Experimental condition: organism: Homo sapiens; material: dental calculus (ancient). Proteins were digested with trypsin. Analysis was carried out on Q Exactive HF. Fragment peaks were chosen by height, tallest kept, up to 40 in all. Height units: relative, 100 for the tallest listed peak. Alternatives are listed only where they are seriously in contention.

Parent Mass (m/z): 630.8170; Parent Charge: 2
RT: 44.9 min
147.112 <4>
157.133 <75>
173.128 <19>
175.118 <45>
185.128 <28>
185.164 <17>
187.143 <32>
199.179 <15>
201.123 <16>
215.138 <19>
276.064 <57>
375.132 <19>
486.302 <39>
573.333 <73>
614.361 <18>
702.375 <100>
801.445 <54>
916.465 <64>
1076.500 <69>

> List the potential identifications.
AIC(cam)DVESPLTR
ID confidence: very strong

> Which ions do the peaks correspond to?
157.133  a2
175.118  y1
185.128  b2
187.143  LT-CO internal
215.138  LT internal
276.064  C(cam)D internal
375.132  C(cam)DV internal
486.302  y4
573.333  y5
702.375  y6
801.445  y7
916.465  y8
1076.500  y9

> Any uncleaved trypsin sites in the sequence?
No missed sites.

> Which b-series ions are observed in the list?
b2.

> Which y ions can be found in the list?
y1, y4, y5, y6, y7, y8 and y9.